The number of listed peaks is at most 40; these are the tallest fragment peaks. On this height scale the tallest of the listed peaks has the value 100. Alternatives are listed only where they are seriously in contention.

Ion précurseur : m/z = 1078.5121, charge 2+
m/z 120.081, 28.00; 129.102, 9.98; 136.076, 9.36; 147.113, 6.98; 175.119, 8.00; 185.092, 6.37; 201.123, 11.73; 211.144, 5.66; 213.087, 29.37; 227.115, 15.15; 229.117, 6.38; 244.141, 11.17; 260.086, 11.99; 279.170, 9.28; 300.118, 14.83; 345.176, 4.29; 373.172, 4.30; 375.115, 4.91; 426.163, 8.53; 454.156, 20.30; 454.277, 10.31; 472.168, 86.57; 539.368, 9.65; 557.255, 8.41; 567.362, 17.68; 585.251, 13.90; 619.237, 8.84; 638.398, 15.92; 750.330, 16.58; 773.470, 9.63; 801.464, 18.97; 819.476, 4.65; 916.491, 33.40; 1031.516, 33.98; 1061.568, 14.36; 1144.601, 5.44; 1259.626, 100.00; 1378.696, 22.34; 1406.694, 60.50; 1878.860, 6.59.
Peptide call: SRPIIAYN[Deamidated]DLDFPDSGDIF
Posterior probability: 99%
Also possible: -
Formula: C98H142N22O33; Mass error: -0.6 ppm; Explained intensity: 86%; Cleavages seen: 11 of 18; Protein match: Serrate RNA effector molecule homolog (LOC118279610, A0A9R0DWT5); Location: 866-884; Measured neutral mass: 2155.010 Da; Order taken from the database: S1-R2, P3-I4, P13-D17, I18-F19
Peak annotations: {"Imm-F": 120.08, "Imm-Y": 136.08, "internal PD-CO": 185.09, "internal DL-CO": 201.12, "internal PI": 211.14, "internal PD": 213.09, "b2-NH3": 227.12, "internal DL": 229.12, "b2": 244.14, "internal DSG": 260.09, "y2": 279.17, "internal PDS": 300.12, "internal SGDI": 373.17, "internal DSGD": 375.12, "b4": 454.28, "internal PDSGD": 472.17, "a5": 539.37, "b5": 567.36, "internal PDSGDI": 585.25, "b6": 638.40, "y7": 750.33, "a7": 773.47, "b7": 801.46, "b8": 916.49, "b9": 1031.52, "b10": 1144.60, "b11": 1259.63, "a12": 1378.70, "b12": 1406.69}

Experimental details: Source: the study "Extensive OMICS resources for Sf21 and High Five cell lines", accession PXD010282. Species listed for the study: Spodoptera frugiperda and Trichoplusia ni. Digestion was done with trypsin. Processing: isotope clusters collapsed and converted to charge 1; other peaks left as measured.